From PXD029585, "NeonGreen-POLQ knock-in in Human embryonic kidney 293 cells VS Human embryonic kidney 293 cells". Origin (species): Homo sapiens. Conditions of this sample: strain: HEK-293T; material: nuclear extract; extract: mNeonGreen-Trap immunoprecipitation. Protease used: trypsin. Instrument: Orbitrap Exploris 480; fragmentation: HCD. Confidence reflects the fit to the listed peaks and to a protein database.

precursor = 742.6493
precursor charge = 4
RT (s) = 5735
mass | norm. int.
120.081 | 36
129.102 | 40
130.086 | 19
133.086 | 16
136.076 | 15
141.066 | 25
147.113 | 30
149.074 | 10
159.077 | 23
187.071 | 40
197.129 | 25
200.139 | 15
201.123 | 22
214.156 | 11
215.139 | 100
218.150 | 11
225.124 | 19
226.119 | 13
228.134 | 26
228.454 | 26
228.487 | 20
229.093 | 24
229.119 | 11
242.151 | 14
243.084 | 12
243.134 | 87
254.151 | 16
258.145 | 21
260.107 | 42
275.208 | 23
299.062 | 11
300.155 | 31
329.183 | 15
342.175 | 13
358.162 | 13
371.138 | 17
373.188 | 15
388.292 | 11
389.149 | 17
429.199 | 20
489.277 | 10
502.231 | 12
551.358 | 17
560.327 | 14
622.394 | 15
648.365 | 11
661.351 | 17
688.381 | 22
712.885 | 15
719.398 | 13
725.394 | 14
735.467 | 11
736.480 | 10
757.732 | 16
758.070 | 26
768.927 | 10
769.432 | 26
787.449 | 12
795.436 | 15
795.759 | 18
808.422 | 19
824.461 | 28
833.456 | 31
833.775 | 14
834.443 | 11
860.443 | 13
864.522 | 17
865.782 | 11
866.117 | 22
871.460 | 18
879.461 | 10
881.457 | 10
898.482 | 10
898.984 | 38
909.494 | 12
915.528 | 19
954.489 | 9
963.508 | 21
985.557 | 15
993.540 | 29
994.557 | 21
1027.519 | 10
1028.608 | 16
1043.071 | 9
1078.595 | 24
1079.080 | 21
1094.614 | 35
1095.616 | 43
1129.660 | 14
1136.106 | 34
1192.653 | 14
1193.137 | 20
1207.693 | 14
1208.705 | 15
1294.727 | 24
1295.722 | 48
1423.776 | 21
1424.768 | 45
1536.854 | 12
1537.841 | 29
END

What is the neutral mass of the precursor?
First m/z − 1.00728, then × 4: 2966.568 Da.

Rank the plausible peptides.
* ELINNLDADSLREVQQTLEELRAVAK (99%)

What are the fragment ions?
| m/z | ion |
|---|---|
| 129.102 | y1-18 |
| 130.086 | y1-17 |
| 147.113 | y1 |
| 200.139 | y2-18 |
| 201.123 | y2-17 |
| 215.139 | a2 |
| 218.150 | y2 |
| 225.124 | b2-18 |
| 242.151 | int. AVA |
| 243.134 | b2 |
| 300.155 | int. LDA |
| 719.398 | y19^3 |
| 757.732 | y20^3 |
| 758.070 | y20^3 13C |
| 795.436 | y21^3 |
| 833.456 | y22^3 |
| 871.460 | y23^3 |
| 898.482 | y8-17 |
| 915.528 | y8 |
| 985.557 | y17^2 |
| 1028.608 | y9 |
| 1043.071 | y18^2 |
| 1078.595 | y19^2 |
| 1129.660 | y10 |
| 1136.106 | y20^2 |
| 1192.653 | y21^2 |

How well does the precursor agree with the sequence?
That is an error of +0.3 ppm, since the calculated m/z is 742.6491.

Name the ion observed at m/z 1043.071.
The ion y18^2 accounts for m/z 1043.071: the last 18 residues (DSLREVQQTLEELRAVAK), charge 2+.

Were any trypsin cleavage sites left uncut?
2 in total, after R12 and R22.

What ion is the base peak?
For m/z 215.139, the assignment is a2: the first 2 residues (EL), charge 1+, minus CO.